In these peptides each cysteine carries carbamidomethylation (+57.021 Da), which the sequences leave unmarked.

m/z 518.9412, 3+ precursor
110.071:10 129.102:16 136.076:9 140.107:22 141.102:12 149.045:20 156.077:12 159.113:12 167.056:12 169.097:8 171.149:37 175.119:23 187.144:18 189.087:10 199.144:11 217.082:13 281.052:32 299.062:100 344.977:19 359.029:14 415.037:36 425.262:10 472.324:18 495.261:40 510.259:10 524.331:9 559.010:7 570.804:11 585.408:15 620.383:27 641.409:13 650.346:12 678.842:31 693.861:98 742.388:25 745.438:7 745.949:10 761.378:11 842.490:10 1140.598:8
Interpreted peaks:
mz,ion
141.102,a2
169.097,b2
175.119,y1
472.324,y3
495.261,y12³⁺
585.408,y4
650.346,y10²⁺
693.861,y11²⁺
742.388,y12²⁺
745.438,y5
842.490,y6
Likeliest peptide: APSGRDEPCLLK(prop)R
Probability correct: 90%
Alternatives: -
Modified residues: propionylation on K12
Molecular formula: C65H111N21O21S
Theoretical neutral mass: 1553.7984 Da
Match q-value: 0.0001
Source protein: Filamin-B (FLNB, O75369)
Position in protein: 1944-1956
Protein's organism: Homo sapiens
Neutral mass: 1553.802 Da

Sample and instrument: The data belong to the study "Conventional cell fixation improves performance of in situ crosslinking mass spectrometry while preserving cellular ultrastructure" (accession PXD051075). The study covers Escherichia coli and Homo sapiens. Sample conditions: strain: A549; material: cells; treatment: 4% formaldehyde fixation; dose: 1 mM labeling reagent; time: 30 min labeling; medium: Ham's F-12K with 10% FBS. The peptides result from digestion with trypsin. For these measurements the instrument was Orbitrap Eclipse and fragmentation was done by HCD.